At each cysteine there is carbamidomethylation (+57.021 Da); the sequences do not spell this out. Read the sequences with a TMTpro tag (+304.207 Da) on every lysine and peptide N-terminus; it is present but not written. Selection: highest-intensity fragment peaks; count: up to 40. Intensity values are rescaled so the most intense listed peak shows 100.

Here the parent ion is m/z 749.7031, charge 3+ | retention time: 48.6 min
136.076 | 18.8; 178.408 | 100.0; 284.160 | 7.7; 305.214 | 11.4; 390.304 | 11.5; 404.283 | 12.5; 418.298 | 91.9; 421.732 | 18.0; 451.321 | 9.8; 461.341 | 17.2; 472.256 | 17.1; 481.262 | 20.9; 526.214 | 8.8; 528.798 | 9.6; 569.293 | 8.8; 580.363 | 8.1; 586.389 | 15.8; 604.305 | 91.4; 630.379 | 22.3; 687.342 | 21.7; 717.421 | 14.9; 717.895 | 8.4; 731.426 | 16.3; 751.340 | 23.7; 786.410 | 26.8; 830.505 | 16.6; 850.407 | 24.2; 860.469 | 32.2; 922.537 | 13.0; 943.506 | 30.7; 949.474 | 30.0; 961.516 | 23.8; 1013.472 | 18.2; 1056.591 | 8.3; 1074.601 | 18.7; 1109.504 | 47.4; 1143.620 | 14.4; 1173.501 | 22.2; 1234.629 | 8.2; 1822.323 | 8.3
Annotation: 604.31 [y6]; 751.34 [y7]; 850.41 [y8]; 1013.47 [y9]; 1173.50 [y10]; 418.30 [b1]; 630.38 [b3]; 731.43 [b4]; 860.47 [b5]; 961.52 [b6]; 1074.60 [b7]; 1234.63 [b8]; 687.34 [y7-CH4SO]; 786.41 [y8-CH4SO]; 949.47 [y9-CH4SO]; 1109.50 [y10-CH4SO]; 943.51 [b6-H2O]; 1056.59 [b7-H2O]; 390.30 [a1]; 136.08 [imm Y]; 305.21 [intact tag]
Sequence: IPDTETLCYVM(+15.99)PSSSAR 0.99
PTMs: oxidation on M11
Mass error: -0.4 ppm
Matched intensity: 65%
Backbone bonds with an ion: 10 of 16
Taxon: Homo sapiens
Neutral mass: 2246.087 Da

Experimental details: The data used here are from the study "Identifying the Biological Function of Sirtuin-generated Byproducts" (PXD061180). organism=Homo sapiens. Sample details: strain: HCT116; material: cell lysate; extract: soluble fraction after 48-58 °C heat gradient; multiplexed treatments: water control, O-acetyl-ADP-ribose, ADP-ribose, nicotinamide, NAD, AMP (1 mM each). Cleavage enzyme: trypsin. How were the spectra acquired? On Orbitrap Fusion Lumos, using HCD.